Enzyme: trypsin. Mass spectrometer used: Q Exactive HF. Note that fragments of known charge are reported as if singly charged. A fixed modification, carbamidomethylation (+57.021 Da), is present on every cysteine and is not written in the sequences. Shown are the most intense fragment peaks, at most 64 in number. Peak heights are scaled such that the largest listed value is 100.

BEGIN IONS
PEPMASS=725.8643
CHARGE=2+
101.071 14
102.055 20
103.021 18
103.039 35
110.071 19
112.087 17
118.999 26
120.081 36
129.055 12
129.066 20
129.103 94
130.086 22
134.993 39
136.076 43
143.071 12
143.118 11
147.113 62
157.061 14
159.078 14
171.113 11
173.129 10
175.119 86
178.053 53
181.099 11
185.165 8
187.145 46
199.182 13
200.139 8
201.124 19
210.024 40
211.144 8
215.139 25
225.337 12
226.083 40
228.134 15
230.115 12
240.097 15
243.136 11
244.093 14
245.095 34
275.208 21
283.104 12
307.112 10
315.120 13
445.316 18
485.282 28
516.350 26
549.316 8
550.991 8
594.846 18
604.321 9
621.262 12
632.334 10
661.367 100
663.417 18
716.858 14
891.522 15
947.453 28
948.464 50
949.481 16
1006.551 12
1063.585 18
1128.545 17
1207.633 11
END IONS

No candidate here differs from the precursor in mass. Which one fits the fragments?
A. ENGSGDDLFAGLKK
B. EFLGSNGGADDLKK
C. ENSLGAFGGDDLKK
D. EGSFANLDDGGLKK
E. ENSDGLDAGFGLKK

A = ENGSGDDLFAGLKK. Ion matches (b and y): 11 for A, 2 for B, 5 for C, 3 for D and 6 for E.

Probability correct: 99%
Peak identities: 129.103 [y1-18], 147.113 [y1], 226.083 [b2-18], 120.081 [imm. F], 516.350 [y5], 130.086 [y1-17], 275.208 [y2], 102.055 [a1], 1063.585 [y10], 663.417 [y6], 445.316 [y4], 891.522 [y8], 244.093 [b2], 716.858 [parent-18^2+], 1006.551 [y9], 283.104 [b3-18], 1207.633 [y12], 604.321 [y12^2+]